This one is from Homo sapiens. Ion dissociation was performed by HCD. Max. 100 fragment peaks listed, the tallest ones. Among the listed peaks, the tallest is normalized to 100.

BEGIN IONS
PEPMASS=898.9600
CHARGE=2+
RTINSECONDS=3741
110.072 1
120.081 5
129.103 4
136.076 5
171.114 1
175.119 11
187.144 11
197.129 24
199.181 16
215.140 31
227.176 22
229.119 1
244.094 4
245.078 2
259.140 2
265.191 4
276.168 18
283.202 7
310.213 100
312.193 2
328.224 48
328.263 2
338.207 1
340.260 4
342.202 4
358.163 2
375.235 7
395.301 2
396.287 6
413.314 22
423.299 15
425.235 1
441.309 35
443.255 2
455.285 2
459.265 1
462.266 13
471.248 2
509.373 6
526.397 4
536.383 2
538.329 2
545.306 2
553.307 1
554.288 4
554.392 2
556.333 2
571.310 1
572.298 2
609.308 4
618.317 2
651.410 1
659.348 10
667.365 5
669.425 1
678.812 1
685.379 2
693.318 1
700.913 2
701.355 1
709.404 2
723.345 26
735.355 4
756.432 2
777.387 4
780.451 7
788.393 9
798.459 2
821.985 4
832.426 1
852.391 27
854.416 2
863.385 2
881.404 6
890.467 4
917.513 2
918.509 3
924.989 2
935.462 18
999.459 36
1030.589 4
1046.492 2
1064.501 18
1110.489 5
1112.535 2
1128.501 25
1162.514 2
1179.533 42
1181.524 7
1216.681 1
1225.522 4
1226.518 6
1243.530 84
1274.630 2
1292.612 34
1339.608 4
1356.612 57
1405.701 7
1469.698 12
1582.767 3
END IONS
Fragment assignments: y1 (175.119), y2 (276.168), y3 (375.235), y4 (462.266), y5 (609.308), y6 (723.345), y7 (852.391), y8 (999.459), y9 (1128.501), y10 (1243.530), y11 (1356.612), y11²⁺ (678.812), y12 (1469.698), y12²⁺ (735.355), b2 (215.140), b3 (328.224), b4 (441.309), b5 (554.392), b6 (669.425), b7 (798.459), y2-NH3 (259.140), y5-CH4SO (545.306), y6-CH4SO (659.348), y7-CH4SO (788.393), y8-CH4SO (935.462), y9-CH4SO (1064.501), y9-H2O (1110.489), y10-CH4SO (1179.533), y10-H2O (1225.522), y11-CH4SO (1292.612), y12-CH4SO (1405.701), b2-H2O (197.129), b3-H2O (310.213), b4-H2O (423.299), b5-H2O (536.383), b6-H2O (651.410), b7-H2O (780.451), a2 (187.144), a4 (413.314), a5 (526.397), int LL-CO (199.181), int LL (227.176), int LD (229.119), int EN (244.094), int DE (245.078), int LLL (340.260), int LLD (342.202), int LDE (358.163), int LLLD (455.285), int LLDE (471.248), immonium F (120.081), y10-H2O 13C (1226.518)
Proposed sequence: LTLLLDEFENM(ox)SVTR
Confidence in the match: very strong, 99%
Alternatives: n/a
Theoretical neutral mass: 1795.9026 Da
Intensity explained: 87%
Cleavages seen: 13 of 14
Neutral mass: 1795.905 Da
Order not fixed by the main ion series: L1-T2